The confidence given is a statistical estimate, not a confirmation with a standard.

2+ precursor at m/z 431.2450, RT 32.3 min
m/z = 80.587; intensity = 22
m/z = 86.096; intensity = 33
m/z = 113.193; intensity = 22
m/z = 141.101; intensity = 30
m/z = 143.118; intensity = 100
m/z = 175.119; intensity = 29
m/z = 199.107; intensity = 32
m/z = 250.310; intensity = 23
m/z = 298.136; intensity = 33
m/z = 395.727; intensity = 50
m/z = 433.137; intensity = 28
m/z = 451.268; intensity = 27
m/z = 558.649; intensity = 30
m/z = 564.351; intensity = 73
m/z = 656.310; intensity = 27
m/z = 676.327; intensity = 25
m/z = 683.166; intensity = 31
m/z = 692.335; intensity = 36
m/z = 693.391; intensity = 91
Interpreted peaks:
- y1 +R, 175.119
- y3 +LY, 451.268
- y4 +L, 564.351
- y5 +E, 693.391
- y6++ +P, 395.727
- b3 +APE, 298.136
- a2, 141.101
- immonium L/I, 86.096
Call: APELLYR
Match confidence: firm, 99%
PTMs: none
Matched intensity: 49%
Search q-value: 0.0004
Observed mass: 860.475 Da
Order taken from the database: L5-Y6

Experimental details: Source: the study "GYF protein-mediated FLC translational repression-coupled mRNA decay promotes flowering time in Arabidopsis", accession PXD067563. Taxonomy: Arabidopsis thaliana. The sample: material: seedlings; time: 1 week old; genotype: wild type; treatment: GFP-Trap pull-down; extract: GFP-Trap immunoprecipitate, on-bead digest. Enzymatic digestion was performed using trypsin. Mass spectrometer Orbitrap Eclipse, fragmentation HCD.